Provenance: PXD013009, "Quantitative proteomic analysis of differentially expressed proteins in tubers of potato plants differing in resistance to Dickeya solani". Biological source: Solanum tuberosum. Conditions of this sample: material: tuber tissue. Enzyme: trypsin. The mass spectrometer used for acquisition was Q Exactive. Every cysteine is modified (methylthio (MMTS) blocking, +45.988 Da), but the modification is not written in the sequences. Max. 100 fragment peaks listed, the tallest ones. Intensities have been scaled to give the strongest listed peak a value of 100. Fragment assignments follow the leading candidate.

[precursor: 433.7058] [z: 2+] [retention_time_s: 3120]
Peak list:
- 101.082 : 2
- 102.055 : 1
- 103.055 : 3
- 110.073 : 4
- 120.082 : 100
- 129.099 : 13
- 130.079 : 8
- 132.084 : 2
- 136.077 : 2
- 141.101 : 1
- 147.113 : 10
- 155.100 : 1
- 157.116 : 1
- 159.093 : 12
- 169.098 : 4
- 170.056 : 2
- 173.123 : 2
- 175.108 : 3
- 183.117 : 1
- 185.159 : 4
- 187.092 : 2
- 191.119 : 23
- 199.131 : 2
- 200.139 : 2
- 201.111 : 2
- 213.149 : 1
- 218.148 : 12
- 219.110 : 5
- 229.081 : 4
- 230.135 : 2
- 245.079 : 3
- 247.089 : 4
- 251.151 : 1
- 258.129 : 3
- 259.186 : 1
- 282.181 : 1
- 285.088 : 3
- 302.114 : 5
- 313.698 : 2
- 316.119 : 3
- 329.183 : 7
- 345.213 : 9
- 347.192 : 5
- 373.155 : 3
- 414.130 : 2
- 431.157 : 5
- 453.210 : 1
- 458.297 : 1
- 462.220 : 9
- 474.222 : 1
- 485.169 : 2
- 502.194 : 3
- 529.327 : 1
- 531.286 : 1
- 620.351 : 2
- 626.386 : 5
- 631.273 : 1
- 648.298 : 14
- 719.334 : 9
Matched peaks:
y1 +K: 147.113
y2 +A: 218.148
y3 +E: 347.192
y4 +D: 462.220
y5 +W: 648.298
y6 +A: 719.334
b2 +FA: 219.110
y2-18: 200.139
y3-18: 329.183
y5-17: 631.273
a2: 191.119
int. WD: 302.114
int. WDE: 431.157
int. AWDE: 502.194
immonium E: 102.055
immonium F: 120.082
immonium W: 159.093
Assignment: FAWDEAK
Probability: 0.99
Formula: C41H55N9O12
Calculated mass: 865.3970 Da
Precursor error: +0.0 ppm
Intensity explained: 65%
Bond coverage: 6 of 6
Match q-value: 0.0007
From protein: V-type proton ATPase subunit C (KY290_019801, A0ABQ7VI15)
Location: 107-113
Taxon: Solanum tuberosum
Observed mass: 865.397 Da
Stretches of unproven order: none